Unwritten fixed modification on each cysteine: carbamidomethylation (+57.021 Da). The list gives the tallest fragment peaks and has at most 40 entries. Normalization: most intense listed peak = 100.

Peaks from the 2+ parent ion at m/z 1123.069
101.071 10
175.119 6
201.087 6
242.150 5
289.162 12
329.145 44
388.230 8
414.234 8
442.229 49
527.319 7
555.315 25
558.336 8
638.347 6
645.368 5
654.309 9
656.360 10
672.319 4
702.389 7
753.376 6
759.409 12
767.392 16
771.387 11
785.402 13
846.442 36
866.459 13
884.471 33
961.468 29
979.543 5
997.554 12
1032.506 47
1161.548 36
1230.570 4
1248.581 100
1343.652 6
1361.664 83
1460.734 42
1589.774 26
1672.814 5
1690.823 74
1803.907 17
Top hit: AEQLITEVLSEADSGGSGLVNR
Estimated confidence: 0.99
Not ruled out: none in contention
PTMs: none; Calculated mass: 2244.1234 Da; Bonds covered: 19 of 21; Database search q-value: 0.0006; Measured neutral mass: 2244.123 Da; Residues the ladder does not order: A1-E2, G18-L19
Assigned peaks:
1248.581 y_13
1361.664 y_14
1690.823 y_17
442.229 b_4
1032.506 y_11
329.145 b_3
1460.734 y_15
1161.548 y_12
846.442 y_9
884.471 b_8
961.468 y_10
1589.774 y_16
555.315 b_5
1803.907 y_18
767.392 b_7-H2O
785.402 b_7
866.459 b_8-H2O
759.409 y_8
289.162 y_2
997.554 b_9
656.360 b_6
101.071 imm. Q
558.336 y_5
388.230 y_3
414.234 a_4
702.389 y_7
527.319 a_5
638.347 b_6-H2O
201.087 b_2
1343.652 y_14-H2O
175.119 y_1
242.150 int. QL
1672.814 y_17-H2O
645.368 y_6
979.543 b_9-H2O
1230.570 y_13-H2O

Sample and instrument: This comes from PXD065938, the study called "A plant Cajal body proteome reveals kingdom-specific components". Species sampled: Nicotiana benthamiana. Recorded for this sample: material: leaf nuclear fractions and isolated Cajal bodies; extract: fluorescence-activated sorted nuclei and particles, crosslink reversed; method: label-free, Orbitrap Exploris 480, top20 HCD; pooled peak list. Digest: trypsin. Processing: isotope clusters collapsed and converted to charge 1; other peaks left as measured.